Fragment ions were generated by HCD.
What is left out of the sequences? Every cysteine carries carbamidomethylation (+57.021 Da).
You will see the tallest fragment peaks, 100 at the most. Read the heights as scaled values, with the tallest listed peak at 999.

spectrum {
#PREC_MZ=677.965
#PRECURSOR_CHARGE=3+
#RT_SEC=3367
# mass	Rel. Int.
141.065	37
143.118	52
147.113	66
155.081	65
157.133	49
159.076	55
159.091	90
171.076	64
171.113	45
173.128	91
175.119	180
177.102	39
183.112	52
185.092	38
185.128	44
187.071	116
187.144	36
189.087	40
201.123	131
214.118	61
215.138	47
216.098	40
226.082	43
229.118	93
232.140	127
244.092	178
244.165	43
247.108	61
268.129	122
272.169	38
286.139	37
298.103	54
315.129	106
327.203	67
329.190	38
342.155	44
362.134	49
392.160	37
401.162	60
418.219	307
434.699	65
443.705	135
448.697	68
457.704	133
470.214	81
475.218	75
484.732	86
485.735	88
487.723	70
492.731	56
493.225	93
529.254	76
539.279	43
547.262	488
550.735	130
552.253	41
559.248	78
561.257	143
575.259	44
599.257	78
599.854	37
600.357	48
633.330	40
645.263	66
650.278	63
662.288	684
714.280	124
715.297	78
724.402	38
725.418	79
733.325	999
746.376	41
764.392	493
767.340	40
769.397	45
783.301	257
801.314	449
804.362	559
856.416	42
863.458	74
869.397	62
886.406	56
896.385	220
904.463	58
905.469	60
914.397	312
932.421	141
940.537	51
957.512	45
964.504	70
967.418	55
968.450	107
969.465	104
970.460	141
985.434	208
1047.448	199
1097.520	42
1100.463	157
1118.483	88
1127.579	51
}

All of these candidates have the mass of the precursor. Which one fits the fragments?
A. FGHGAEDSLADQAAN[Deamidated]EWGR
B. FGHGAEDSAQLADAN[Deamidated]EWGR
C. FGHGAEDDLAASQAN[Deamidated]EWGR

Selected: A, FGHGAEDSLADQAAN[Deamidated]EWGR.

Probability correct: 0.99
What each peak is:
175.119,y_1
232.140,y_2
418.219,y_3
547.262,y_4
662.288,y_5
733.325,y_6
804.362,y_7
932.421,y_8
1047.448,y_9
1118.483,y_10
342.155,b_3
470.214,b_5
599.257,b_6
714.280,b_7
801.314,b_8
401.162,b_8 2+
914.397,b_9
457.704,b_9 2+
985.434,b_10
493.225,b_10 2+
1100.463,b_11
550.735,b_11 2+
650.278,b_13 2+
529.254,y_4-H2O
645.263,y_5-NH3
783.301,b_8-H2O
392.160,b_8-H2O 2+
896.385,b_9-H2O
448.697,b_9-H2O 2+
967.418,b_10-H2O
177.102,a_2
886.406,a_9
157.133,internal LA-CO
159.076,internal AD-CO
173.128,internal SL-CO
183.112,internal SL-H2O
185.128,internal LA
187.071,internal AD
201.123,internal SL
216.098,internal DQ-CO
244.092,internal DQ
315.129,internal ADQ
159.091,immonium W